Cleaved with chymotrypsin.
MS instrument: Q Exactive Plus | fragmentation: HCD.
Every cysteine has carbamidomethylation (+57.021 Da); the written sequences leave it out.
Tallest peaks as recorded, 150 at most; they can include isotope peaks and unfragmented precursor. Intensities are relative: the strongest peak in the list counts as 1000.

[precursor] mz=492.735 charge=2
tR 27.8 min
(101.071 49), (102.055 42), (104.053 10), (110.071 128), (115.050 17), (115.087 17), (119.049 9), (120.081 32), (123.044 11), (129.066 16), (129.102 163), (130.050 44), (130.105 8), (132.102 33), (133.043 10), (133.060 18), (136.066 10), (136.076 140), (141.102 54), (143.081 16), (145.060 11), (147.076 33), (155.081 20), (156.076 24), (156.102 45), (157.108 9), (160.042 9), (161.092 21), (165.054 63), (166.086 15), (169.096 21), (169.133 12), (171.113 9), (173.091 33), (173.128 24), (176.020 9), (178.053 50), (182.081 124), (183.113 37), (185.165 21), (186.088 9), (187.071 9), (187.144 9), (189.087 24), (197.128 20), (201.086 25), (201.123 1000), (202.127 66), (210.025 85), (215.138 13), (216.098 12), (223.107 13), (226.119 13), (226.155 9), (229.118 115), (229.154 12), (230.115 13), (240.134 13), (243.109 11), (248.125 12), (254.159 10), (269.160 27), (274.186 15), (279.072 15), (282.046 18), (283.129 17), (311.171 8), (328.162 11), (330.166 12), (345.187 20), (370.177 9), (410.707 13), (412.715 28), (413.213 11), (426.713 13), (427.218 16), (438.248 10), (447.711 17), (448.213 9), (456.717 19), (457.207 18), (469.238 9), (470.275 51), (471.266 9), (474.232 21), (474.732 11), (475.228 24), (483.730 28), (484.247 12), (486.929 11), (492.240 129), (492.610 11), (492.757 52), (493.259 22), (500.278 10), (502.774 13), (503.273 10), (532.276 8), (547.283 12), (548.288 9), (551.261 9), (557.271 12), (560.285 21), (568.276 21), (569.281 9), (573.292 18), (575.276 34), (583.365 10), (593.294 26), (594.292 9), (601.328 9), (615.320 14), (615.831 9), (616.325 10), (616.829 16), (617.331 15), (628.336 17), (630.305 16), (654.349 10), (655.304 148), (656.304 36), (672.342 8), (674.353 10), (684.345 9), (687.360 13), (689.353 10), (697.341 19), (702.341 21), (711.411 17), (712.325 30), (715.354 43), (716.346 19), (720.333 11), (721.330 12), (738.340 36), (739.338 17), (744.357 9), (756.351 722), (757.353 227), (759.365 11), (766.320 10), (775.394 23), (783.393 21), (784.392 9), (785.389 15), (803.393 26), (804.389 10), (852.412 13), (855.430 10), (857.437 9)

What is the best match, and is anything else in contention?
DITSRETY (firm)

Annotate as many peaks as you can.
y1: 182.081
y2: 283.129
y4: 568.276
y5: 655.304
y6: 756.351
b2: 229.118
b3: 330.166
b6: 702.341
b7: 803.393
y6-H2O: 738.340
y7-NH3: 852.412
y7-NH3(2+): 426.713
a2: 201.123
a7: 775.394
parent-H2O(2+): 483.730
internal-TS-CO: 161.092
internal-IT-CO: 187.144
internal-TS: 189.087
internal-IT-H2O: 197.128
internal-IT: 215.138
internal-TSR: 345.187
internal-TSRE: 474.232
immonium E: 102.055
immonium Y: 136.076
a2 isotope: 202.127
y4 isotope: 569.281
y5 isotope: 656.304
y6-H2O isotope: 739.338
y6 isotope: 757.353
b7 isotope: 804.389

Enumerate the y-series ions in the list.
y1, y2, y4, y5 and y6.

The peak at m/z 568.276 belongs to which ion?
The identity of the m/z 568.276 peak is y4: the last 4 residues (RETY), charge 1+.